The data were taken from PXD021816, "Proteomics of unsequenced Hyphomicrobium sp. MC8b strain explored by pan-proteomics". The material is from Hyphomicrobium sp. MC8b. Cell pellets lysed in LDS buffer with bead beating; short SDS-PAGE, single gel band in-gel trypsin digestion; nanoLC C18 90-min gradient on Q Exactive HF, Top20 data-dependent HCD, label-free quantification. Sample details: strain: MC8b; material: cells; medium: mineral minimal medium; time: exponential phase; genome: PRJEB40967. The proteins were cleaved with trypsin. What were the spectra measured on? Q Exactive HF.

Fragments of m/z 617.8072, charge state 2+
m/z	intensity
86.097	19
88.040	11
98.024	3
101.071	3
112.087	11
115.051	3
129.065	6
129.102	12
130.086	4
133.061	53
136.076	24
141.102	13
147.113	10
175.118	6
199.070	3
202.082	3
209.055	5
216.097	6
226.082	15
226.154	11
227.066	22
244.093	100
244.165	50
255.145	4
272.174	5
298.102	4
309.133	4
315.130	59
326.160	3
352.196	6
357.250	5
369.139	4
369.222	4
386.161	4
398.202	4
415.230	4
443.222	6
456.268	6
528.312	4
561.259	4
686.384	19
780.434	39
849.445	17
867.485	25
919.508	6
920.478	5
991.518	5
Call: DQAAYGTGNLPK [0.99]
Molecular formula: C53H83N15O19
Calculated monoisotopic mass: 1233.5990 Da
Error: +0.7 ppm
Matched intensity: 64%
Backbone bonds with an ion: 8 of 11
Source protein: Serine--tRNA ligase (serS, A0A1I7NEF1)
Residues: 203-214
Order not fixed by the main ion series: D1-Q2, G6-T7, G8-N9
Marked peaks: 244.093 b2; 315.130 b3; 244.165 y2; 136.076 Y immonium; 227.066 b2-NH3; 86.097 L/I immonium; 686.384 y7; 849.445 y8; 226.082 b2-H2O; 129.102 y1-H2O; 226.154 y2-H2O; 88.040 a1; 147.113 y1; 216.097 a2; 920.478 y9; 357.250 y3; 991.518 y10; 369.139 b4-NH3; 528.312 y5; 298.102 b3-NH3; 130.086 y1-NH3; 101.071 Q immonium